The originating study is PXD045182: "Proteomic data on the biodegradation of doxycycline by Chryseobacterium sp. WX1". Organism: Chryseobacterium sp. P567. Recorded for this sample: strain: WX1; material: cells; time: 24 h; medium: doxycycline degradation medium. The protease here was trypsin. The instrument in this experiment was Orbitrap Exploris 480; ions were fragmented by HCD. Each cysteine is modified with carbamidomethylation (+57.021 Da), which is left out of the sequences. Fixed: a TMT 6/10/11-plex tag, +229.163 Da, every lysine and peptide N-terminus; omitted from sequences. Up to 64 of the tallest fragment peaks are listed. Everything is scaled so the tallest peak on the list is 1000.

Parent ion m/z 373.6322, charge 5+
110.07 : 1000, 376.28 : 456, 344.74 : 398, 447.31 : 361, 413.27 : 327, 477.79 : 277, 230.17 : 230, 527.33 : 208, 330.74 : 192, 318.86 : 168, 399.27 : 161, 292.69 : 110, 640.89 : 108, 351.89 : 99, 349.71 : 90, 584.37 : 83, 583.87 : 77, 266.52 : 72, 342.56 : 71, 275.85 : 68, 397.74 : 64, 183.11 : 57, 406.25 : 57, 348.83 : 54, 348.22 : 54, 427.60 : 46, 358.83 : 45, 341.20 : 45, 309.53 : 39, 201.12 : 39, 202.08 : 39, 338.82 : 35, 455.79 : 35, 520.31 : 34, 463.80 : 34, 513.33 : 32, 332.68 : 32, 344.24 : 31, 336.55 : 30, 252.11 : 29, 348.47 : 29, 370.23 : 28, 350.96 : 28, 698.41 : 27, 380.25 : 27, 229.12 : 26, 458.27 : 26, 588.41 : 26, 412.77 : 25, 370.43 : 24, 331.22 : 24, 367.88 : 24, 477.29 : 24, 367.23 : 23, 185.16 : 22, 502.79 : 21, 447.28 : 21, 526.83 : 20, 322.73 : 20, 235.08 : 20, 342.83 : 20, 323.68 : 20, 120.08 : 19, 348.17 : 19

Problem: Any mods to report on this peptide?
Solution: Modifications to report: none.

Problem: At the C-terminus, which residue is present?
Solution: K, lysine.

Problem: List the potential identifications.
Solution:
#1 TKHEVINHAK: confident

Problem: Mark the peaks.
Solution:
imm. H 110.07
int EV-CO 201.12
int EV 229.12
whole tag 230.17
int NH 252.11
b3^3 275.85
y3^2 292.69
b4^3 318.86
b1 331.22
y4-NH3^2 341.20
b2^2 344.74
y4^2 349.71
b5^3 351.89
parent-NH3^5 370.23
parent-NH3^5 iso1 370.43
y1 376.28
y5-NH3^2 397.74
y5^2 406.25
b3^2 413.27
b7^3 427.60
y6-NH3^2 447.28
y2 447.31
y6^2 455.79
b4^2 477.79
y7^2 520.31
b5^2 527.33
b6^2 583.87
y3 584.37
b7^2 640.89
y4 698.41

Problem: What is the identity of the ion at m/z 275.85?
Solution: That peak, m/z 275.85, is b3^3: the first 3 residues (TKH), charge 3+.

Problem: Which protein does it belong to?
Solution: CT398-like coiled coil hairpin domain-containing protein (EG352_21950, A0A1Z3VYE5, Chryseobacterium indologenes), residues 70 to 79 (other genes whose proteins hold it: 3).

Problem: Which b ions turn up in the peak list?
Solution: b1, b2, b3, b4, b5, b6 and b7.